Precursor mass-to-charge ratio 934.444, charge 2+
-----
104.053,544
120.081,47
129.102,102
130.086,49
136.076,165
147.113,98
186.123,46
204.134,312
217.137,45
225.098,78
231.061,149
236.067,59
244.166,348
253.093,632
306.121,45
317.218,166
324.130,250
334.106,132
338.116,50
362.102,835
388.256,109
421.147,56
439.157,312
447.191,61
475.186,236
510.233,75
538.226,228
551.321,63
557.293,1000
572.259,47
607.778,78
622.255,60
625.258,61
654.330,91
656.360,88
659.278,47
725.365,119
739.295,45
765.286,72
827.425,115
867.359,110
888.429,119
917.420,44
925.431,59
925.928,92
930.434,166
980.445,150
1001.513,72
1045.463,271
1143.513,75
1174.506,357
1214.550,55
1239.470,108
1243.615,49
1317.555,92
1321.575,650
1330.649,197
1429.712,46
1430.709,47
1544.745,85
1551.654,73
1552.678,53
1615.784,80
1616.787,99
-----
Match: DHADVSNQLYACYAIGK, fairly confident
Molecular formula: C81H122N22O27S
Theoretical neutral mass: 1866.8570 Da
Backbone bonds with an ion: 15 of 16
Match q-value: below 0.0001
Order not fixed by the main ion series: D1-H2
Ions assigned: y_1-H2O at 129.102; y_1-NH3 at 130.086; immonium Y at 136.076; y_1 at 147.113; y_2-H2O at 186.123; y_2 at 204.134; a_2 at 225.098; b_2 at 253.093; b_3-H2O at 306.121; y_3 at 317.218; b_3 at 324.130; int YAC at 338.116; y_4 at 388.256; b_4-H2O at 421.147; b_4 at 439.157; a_5 at 510.233; b_5 at 538.226; y_5 at 551.321; b_10²⁺ at 572.259; b_11²⁺ at 607.778; b_6 at 625.258; y_6 at 654.330; b_12²⁺ at 659.278; y_7 at 725.365; b_7 at 739.295; b_8 at 867.359; y_8 at 888.429; precursor-H2O²⁺ at 925.431; precursor-NH3²⁺ at 925.928; b_9 at 980.445; y_9 at 1001.513; b_10 at 1143.513; b_11 at 1214.550; y_11 at 1243.615; b_12 at 1317.555; y_12 at 1330.649; y_13 at 1429.712; y_13 M+1 at 1430.709; y_14 at 1544.745; b_14 at 1551.654; y_15 at 1615.784; y_15 M+1 at 1616.787

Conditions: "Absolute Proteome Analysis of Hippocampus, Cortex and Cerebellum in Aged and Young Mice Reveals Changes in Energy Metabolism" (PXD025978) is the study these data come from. The sample under study is from Mus musculus. Conditions of this sample: strain: C57BL/10J; extract: SDS lysate, MED FASP LysC and trypsin digest. Peptides were produced with trypsin as the protease. Fragmentation: HCD; instrument: Q Exactive HF.